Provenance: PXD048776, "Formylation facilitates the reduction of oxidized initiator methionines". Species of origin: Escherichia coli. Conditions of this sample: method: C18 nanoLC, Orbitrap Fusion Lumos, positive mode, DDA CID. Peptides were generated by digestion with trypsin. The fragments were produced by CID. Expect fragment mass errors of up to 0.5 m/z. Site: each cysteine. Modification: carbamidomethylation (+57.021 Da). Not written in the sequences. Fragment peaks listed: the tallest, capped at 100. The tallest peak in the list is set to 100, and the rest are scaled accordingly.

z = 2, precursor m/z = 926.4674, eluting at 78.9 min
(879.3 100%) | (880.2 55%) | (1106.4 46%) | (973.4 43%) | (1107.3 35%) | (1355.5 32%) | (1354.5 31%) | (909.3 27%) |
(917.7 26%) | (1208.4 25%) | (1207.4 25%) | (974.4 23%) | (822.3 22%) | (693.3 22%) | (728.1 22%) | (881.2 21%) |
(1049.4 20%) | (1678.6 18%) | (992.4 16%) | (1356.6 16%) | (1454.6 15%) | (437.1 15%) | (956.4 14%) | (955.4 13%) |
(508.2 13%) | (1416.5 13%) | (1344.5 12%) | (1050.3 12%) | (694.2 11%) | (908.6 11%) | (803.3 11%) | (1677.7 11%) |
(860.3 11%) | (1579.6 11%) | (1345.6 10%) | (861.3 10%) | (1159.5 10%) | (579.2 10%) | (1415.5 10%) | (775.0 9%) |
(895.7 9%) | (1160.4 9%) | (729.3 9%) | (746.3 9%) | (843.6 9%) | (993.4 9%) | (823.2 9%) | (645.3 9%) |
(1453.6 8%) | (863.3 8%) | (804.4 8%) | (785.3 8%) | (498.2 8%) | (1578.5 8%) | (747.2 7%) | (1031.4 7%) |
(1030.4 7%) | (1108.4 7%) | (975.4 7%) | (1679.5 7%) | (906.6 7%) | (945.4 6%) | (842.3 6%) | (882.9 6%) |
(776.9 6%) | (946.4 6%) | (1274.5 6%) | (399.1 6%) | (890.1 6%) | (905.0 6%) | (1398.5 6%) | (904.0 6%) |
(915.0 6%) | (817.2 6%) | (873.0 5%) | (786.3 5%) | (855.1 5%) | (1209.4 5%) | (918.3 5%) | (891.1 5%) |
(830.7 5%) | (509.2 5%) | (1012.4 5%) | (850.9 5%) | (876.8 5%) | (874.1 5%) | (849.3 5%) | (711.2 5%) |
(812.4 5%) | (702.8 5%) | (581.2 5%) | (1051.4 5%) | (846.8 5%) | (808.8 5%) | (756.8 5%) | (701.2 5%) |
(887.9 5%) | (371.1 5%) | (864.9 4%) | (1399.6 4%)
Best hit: LDAVVFTGGIGENAAM(diox)VR, probability 85% or anything else, probability 15%
PTMs: dioxidation on M16
Molecular formula: C79H130N22O27S
Calculated mass: 1850.9196 Da
Intensity explained: 63%
Bonds covered: 16 of 17
Observed mass: 1850.920 Da
Ions assigned:
ion	m/z
y3	437.1
y4	508.2
y5	579.2
y6	693.3
y7	822.3
y8	879.3
y9	992.4
y10	1049.4
y11	1106.4
y12	1207.4
y13	1354.5
y14	1453.6
y15 2+	776.9
y16 2+	812.4
b4	399.1
b5	498.2
b6	645.3
b7	746.3
b8	803.3
b9	860.3
b10	973.4
b11	1030.4
b12	1159.5
b14	1344.5
b15	1415.5
b16	1578.5
b17	1677.7
y10-H2O	1031.4
b8-H2O	785.3
b9-H2O	842.3
b10-H2O	955.4
b11-H2O	1012.4
b15-NH3	1398.5
a4	371.1
a10	945.4
p-H2O 2+	917.7
y4 iso1	509.2
y6 iso1	694.2
y7 iso1	823.2
y8 iso1	880.2
b10 iso1	974.4
y9 iso1	993.4
y10 iso1	1050.3
y11 iso1	1107.3
b14 iso1	1345.6
y13 iso1	1355.5
b15-NH3 iso1	1399.6